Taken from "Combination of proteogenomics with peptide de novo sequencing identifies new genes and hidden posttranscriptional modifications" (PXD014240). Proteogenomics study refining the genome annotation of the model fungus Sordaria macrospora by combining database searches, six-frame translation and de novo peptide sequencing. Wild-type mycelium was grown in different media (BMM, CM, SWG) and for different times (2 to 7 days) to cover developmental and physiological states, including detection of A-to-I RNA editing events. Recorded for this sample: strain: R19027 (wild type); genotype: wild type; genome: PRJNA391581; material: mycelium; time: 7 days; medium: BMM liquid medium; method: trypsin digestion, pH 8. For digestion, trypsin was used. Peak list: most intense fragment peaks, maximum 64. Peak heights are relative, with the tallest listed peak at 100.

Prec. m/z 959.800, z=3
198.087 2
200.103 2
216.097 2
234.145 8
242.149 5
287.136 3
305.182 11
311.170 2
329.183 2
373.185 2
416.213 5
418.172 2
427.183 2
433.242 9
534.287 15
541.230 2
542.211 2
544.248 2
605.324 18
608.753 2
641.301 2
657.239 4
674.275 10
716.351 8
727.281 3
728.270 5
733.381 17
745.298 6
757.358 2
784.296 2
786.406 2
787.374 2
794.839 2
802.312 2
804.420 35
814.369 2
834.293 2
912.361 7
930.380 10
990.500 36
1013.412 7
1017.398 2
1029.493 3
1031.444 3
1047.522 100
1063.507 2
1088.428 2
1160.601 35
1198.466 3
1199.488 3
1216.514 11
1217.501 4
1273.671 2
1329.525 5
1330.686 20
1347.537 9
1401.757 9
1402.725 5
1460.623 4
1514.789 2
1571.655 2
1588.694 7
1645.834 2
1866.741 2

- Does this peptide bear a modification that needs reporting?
  Yep: oxidation on M13.

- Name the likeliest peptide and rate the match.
  QSIDDDAGQTGQM[Oxidation]LAGLLGWAQATQASK (prob. 90%)

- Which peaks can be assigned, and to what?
  198.087 = b2-H2O; 200.103 = int. AQ; 216.097 = b2; 234.145 = y2; 242.149 = int. LAG; 287.136 = int. GQT; 305.182 = y3; 311.170 = b3-H2O; 329.183 = b3; 416.213 = y4-NH3; 427.183 = b4-NH3; 433.242 = y4; 534.287 = y5; 541.230 = b5-H2O; 542.211 = b5-NH3; 605.324 = y6; 657.239 = b6-NH3; 674.275 = b6; 716.351 = y7-NH3; 727.281 = b7-H2O; 728.270 = b7-NH3; 733.381 = y7; 745.298 = b7; 784.296 = b8-H2O; 786.406 = y8-H2O; 802.312 = b8; 804.420 = y8; 912.361 = b9-H2O; 930.380 = b9; 990.500 = y9; 1013.412 = b10-H2O; 1029.493 = y10-H2O; 1031.444 = b10; 1047.522 = y10; 1088.428 = b11; 1160.601 = y11; 1199.488 = b12-NH3; 1216.514 = b12; 1273.671 = y12; 1330.686 = y13; 1401.757 = y14

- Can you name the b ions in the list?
  b2, b3, b6, b7, b8, b9, b10, b11 and b12.

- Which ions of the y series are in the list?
  y2, y3, y4, y5, y6, y7, y8, y9, y10, y11, y12, y13 and y14.

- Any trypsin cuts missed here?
  The peptide contains none.